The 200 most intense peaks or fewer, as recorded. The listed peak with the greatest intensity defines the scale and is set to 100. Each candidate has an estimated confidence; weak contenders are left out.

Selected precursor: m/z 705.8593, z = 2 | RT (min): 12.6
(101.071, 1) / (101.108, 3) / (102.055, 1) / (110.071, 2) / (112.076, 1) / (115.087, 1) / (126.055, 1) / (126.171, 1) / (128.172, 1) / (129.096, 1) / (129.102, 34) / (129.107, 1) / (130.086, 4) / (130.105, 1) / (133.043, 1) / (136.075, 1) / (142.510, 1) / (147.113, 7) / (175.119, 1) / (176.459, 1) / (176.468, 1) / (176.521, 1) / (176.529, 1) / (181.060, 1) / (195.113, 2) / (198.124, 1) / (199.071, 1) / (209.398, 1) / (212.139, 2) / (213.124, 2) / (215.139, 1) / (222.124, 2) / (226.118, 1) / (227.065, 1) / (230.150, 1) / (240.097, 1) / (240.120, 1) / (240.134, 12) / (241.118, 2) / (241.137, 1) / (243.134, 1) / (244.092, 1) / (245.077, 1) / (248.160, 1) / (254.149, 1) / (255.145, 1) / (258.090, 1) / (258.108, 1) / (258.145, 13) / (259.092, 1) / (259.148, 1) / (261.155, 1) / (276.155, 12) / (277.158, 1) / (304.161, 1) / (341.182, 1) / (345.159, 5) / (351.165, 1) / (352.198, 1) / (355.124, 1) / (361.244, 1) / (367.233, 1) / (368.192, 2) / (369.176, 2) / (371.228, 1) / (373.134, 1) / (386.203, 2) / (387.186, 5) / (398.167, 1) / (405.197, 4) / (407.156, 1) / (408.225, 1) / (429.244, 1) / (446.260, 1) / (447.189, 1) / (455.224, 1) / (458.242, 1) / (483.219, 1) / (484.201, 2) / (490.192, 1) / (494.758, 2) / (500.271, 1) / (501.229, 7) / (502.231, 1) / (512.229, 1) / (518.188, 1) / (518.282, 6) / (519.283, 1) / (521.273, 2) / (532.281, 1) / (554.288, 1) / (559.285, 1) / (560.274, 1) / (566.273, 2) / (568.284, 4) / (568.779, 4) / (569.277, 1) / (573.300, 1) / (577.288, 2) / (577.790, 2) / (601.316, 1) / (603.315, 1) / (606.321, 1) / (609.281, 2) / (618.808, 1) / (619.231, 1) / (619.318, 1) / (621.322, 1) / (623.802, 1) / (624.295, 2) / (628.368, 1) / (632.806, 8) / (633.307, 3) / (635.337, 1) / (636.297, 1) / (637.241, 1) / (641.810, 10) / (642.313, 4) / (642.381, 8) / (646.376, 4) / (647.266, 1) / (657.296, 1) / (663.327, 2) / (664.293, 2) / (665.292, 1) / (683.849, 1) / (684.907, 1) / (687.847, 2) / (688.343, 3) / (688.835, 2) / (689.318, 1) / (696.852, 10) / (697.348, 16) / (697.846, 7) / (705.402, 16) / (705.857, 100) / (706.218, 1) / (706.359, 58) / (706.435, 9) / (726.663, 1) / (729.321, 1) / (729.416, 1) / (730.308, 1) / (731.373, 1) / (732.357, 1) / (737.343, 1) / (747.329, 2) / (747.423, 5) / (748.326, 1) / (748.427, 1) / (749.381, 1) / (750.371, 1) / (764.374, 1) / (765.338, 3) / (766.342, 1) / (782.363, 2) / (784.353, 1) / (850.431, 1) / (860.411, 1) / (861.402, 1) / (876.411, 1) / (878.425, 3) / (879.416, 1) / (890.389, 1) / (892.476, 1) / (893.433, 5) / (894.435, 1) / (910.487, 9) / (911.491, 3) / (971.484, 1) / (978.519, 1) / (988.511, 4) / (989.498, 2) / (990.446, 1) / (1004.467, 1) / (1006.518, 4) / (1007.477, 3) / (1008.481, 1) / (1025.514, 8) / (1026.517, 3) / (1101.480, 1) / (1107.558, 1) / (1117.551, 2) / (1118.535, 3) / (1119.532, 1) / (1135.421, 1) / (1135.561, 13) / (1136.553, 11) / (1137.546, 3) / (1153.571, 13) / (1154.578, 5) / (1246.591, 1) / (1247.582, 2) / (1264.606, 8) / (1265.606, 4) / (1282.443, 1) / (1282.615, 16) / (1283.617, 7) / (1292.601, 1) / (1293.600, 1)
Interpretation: KEQDYTKLEEK
ID confidence: very strong
PTMs: none | Protein match: Early endosome antigen 1 (EEA1, Q15075) | Taxon: Homo sapiens | Precursor neutral mass: 1409.704 Da
Annotation:
101.071 Q immonium
101.108 a1+
102.055 E immonium
129.102 y1-H2O+
130.086 y1-NH3+
130.105 y1-H2O+ iso1
136.075 Y immonium
147.113 y1+
215.139 int(LE-CO)
230.150 a2+
240.097 int(EQ-H2O)
240.134 b2-H2O+
241.118 b2-NH3+
241.137 b2-H2O+ iso1
243.134 int(LE)
244.092 int(QD)
258.108 int(EQ)
258.145 b2+
259.092 int(EE)
259.148 b2+ iso1
276.155 y2+
277.158 y2+ iso1
355.124 int(EQD-H2O)
368.192 b3-H2O+
369.176 b3-NH3+
371.228 int(KLE)
373.134 int(EQD)
386.203 b3+
387.186 y3-H2O+
405.197 y3+
407.156 int(QDY)
483.219 b4-H2O+
484.201 b4-NH3+
494.758 b8-H2O++
500.271 y4-H2O+
501.229 b4+
502.231 b4+ iso1
518.282 y4+
519.283 y4+ iso1
568.284 b9++
568.779 y9-NH3++
569.277 y9-NH3++ iso1
577.288 y9++
577.790 y9++ iso1
623.802 b10-H2O++
624.295 b10-NH3++
628.368 y5-H2O+
632.806 b10++
633.307 b10++ iso1
636.297 a5+
641.810 y10++
642.313 y10++ iso1
646.376 y5+
647.266 b5-NH3+
664.293 b5+
665.292 b5+ iso1
696.852 prec-H2O++
697.348 prec-NH3++
697.846 prec-NH3++ iso1
705.857 prec++
706.359 prec++ iso1
729.416 y6-H2O+
737.343 a6+
747.329 b6-H2O+
747.423 y6+
748.427 y6+ iso1
765.338 b6+
766.342 b6+ iso1
876.411 b7-NH3+
892.476 y7-H2O+
893.433 b7+
894.435 b7+ iso1
910.487 y7+
911.491 y7+ iso1
978.519 a8+
988.511 b8-H2O+
989.498 b8-NH3+
1006.518 b8+
1025.514 y8+
1026.517 y8+ iso1
1117.551 b9-H2O+
1118.535 b9-NH3+
1119.532 b9-NH3+ iso1
1135.561 b9+
1153.571 y9+
1154.578 y9+ iso1
1246.591 b10-H2O+
1247.582 b10-NH3+
1264.606 b10+
1265.606 b10+ iso1
1282.615 y10+
1283.617 y10+ iso1

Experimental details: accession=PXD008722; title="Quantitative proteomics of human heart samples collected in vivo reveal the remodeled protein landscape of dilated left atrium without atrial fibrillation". Organism of origin: Homo sapiens. Sample details: material: right atrium biopsy; clinical group: mitral valve regurgitation; fraction: 7. Cleaved with trypsin. Instrument used: Q Exactive. Fragmentation used: HCD.